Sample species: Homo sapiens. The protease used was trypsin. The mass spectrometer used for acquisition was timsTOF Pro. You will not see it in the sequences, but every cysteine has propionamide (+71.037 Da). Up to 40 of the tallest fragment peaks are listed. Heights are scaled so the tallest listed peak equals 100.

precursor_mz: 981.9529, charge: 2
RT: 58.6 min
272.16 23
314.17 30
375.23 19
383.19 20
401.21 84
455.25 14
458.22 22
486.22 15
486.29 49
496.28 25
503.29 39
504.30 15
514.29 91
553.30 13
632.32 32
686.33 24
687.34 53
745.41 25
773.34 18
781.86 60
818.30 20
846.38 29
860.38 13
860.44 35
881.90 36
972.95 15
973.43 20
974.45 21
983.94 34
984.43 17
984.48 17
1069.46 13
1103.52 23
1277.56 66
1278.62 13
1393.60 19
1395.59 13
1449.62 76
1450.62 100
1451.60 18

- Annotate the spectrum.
  b(3) 272.16
int LAE 314.17
y(3) 375.23
b(4)-H2O 383.19
b(4) 401.21
b(5)-H2O 496.28
y(4) 503.29
b(5) 514.29
b(6)-H2O 553.30
y(5) 632.32
b(7) 686.33
y(6) 745.41
y(13)-NH3^2+ 773.34
y(13)^2+ 781.86
y(14)^2+ 846.38
b(8) 860.38
y(7) 860.44
y(15)^2+ 881.90
p-H2O^2+ 972.95
p-NH3^2+ 973.43
y(9) 1103.52
y(10) 1277.56
y(12) 1449.62
y(12) 13C 1450.62

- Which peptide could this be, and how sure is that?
  SLAELGDCNEDLEQVEK (prob. 0.99)

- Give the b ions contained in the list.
  b3, b4, b5, b7 and b8.

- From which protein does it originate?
  Spondin-1 (SPON1, Q9HCB6), residues 643 to 659.

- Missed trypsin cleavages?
  Missed sites: 0.

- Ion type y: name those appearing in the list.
  y3, y4, y5, y6, y7, y9, y10, y12, y13, y14 and y15.